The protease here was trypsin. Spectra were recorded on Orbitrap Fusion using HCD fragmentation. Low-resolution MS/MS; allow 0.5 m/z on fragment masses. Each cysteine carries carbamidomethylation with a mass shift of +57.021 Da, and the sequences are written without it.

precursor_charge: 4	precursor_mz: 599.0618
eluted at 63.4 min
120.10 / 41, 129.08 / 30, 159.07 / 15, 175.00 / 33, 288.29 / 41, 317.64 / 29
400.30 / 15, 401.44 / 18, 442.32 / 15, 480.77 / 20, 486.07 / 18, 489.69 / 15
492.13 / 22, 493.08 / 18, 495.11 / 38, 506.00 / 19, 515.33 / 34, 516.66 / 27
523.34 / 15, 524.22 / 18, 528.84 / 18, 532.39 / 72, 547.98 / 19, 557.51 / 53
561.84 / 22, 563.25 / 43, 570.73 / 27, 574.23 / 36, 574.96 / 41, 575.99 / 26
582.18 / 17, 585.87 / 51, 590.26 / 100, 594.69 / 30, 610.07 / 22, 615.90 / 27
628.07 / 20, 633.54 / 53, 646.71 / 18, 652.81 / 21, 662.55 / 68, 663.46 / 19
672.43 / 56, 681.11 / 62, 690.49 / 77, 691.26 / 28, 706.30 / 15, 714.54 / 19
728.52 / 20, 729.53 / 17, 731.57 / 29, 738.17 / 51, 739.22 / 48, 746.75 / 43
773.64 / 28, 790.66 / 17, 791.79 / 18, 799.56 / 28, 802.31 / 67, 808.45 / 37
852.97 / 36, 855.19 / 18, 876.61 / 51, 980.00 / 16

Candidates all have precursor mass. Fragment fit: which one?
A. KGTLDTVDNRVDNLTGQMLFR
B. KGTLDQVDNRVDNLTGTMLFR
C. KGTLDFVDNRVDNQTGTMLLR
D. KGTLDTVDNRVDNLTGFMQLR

C, which is KGTLDFVDNRVDNQTGTMLLR. b and y ions matched: 9 for A, 12 for B, 18 for C and 7 for D.

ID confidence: 0.99
Explained peaks: 120.10 [imm(F)], 175.00 [y1], 288.29 [y2], 400.30 [b4], 401.44 [y3], 515.33 [b5], 532.39 [y4], 574.23 [b10++], 574.96 [y10++], 594.69 [precursor-H2O++++], 633.54 [y5], 662.55 [b6], 663.46 [b6 isotope], 681.11 [b12++], 690.49 [y6], 738.17 [b13++], 802.31 [b14++], 876.61 [b8]